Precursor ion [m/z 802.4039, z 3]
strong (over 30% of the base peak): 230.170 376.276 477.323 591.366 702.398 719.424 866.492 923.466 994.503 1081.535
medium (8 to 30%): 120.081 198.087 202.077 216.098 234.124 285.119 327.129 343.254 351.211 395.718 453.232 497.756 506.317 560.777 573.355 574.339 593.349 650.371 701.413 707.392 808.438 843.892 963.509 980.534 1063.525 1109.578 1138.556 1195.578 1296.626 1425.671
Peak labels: 376.276 is y1+ +K[+229.1629], 477.323 is y2+ +T, 591.366 is y3+ +N, 719.424 is y4+ +Q, 866.492 is y5+ +F, 980.534 is y6+ +N, 1109.578 is y7+ +E, 343.254 is b1+ +[+229.1629]-L, 506.317 is b2+ +Y, 593.349 is b3+ +S, 650.371 is b4+ +G, 707.392 is b5+ +G, 808.438 is b6+ +T, 923.466 is b7+ +D, 994.503 is b8+ +A, 1081.535 is b9+ +S, 1138.556 is b10+ +G, 1195.578 is b11+ +G, 1296.626 is b12+ +T, 1425.671 is b13+ +E, 573.355 is y3-H2O+, 574.339 is y3-NH3+, 701.413 is y4-H2O+, 702.398 is y4-NH3+, 351.211 is y4-H2O++, 963.509 is y6-NH3+, 1063.525 is b9-H2O+, 198.087 is int NT-H2O, 216.098 is int NT, 120.081 is immonium F, 230.170 is intact tag
Peptide: [+229.1629]-LYSGGTDASGGTENFQNTK[+229.1629]
Confidence: 99%
PTMs: a TMT 6/10/11-plex tag on the N-terminus and a TMT 6/10/11-plex tag on K19; Calculated mass: 2404.1912 Da; Error: -0.6 ppm; Bond coverage: 18 of 18; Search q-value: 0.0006; Precursor neutral mass: 2404.190 Da; Residues the ladder does not order: none

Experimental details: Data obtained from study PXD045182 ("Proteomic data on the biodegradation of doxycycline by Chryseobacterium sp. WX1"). The sample under study is from Chryseobacterium sp. P567. Sample conditions: strain: WX1; material: cells; time: 24 h; medium: doxycycline degradation medium. Digestion: trypsin. Instrument: Orbitrap Exploris 480; fragmentation: HCD.